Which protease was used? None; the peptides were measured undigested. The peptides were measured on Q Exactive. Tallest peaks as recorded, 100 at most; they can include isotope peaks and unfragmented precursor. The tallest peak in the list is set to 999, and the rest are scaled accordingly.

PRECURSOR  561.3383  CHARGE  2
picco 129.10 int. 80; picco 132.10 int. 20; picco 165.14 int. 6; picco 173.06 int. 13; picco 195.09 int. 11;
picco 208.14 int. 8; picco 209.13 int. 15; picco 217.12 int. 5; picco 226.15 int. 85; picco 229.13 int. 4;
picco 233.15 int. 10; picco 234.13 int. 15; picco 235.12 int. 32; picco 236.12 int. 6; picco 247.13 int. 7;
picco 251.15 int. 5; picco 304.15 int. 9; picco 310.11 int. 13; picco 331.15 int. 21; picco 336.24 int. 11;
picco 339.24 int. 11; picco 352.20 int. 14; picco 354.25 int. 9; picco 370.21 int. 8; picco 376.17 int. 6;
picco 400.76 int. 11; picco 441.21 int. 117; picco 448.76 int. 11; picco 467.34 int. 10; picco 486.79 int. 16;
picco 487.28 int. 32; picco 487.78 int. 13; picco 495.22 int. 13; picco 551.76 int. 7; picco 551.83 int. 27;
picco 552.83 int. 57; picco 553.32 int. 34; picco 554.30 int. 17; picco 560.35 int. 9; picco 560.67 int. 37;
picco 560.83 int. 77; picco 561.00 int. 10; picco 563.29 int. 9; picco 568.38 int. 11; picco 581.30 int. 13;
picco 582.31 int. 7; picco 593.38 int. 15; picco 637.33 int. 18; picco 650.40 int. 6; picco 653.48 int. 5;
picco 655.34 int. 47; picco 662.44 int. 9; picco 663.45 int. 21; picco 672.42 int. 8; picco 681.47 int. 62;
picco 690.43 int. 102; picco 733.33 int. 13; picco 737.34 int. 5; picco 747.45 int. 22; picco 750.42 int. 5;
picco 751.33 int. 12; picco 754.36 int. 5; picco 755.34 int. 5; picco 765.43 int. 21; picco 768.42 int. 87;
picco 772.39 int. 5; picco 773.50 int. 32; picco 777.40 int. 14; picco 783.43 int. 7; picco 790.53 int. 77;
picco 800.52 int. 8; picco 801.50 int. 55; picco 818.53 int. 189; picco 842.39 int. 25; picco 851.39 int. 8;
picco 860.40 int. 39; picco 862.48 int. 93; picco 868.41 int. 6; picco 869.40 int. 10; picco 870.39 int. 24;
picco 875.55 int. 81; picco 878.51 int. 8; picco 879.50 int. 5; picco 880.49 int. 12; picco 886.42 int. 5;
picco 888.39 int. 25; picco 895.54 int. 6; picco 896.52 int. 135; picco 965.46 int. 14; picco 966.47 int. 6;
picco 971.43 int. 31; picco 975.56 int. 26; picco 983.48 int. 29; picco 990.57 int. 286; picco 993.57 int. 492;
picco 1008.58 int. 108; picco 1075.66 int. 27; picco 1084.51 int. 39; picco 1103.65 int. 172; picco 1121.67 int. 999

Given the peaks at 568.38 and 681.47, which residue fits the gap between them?
The separation is 113.09, consistent with leucine or isoleucine (L/I) at residue mass 113.08.

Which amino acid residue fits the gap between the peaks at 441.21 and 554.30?
Observed 113.09, residue mass 113.08, matched to leucine or isoleucine (L/I).

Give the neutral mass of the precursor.
M = (m/z − 1.00728) × 2 = 1120.662 Da.

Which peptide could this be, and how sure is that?
  KPKLTIHGDL, probability 99%

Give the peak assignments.
132.10 y1 | 173.06 GD internal | 195.09 HG internal | 208.14 b2-18 | 209.13 b2-17 | 226.15 b2 | 247.13 y2 | 251.15 IH internal | 304.15 y3 | 310.11 HGD internal | 336.24 b3-18 | 339.24 PKL internal | 352.20 TIH internal | 354.25 b3 | 400.76 b7-18^2 | 441.21 y4 | 448.76 y8^2 | 467.34 b4 | 486.79 b9-18^2 | 487.28 b9-17^2 | 487.78 b9-17^2 13C | 552.83 precursor-17^2 | 554.30 y5 | 568.38 b5 | 637.33 y6-18 | 653.48 a6 | 655.34 y6 | 663.45 b6-18 | 681.47 b6 | 690.43 PKLTIH internal | 768.42 y7 | 790.53 a7 | 800.52 b7-18 | 801.50 b7-17 | 818.53 b7 | 875.55 b8 | 878.51 y8-18 | 879.50 y8-17 | 896.52 y8 | 975.56 y9-18 | 990.57 b9 | 993.57 y9 | 1121.67 precursor

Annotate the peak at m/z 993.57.
The annotation at m/z 993.57 is y9, which stands for the last 9 residues (PKLTIHGDL), charge 1+.

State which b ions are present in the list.
b2, b3, b4, b5, b6, b7, b8 and b9.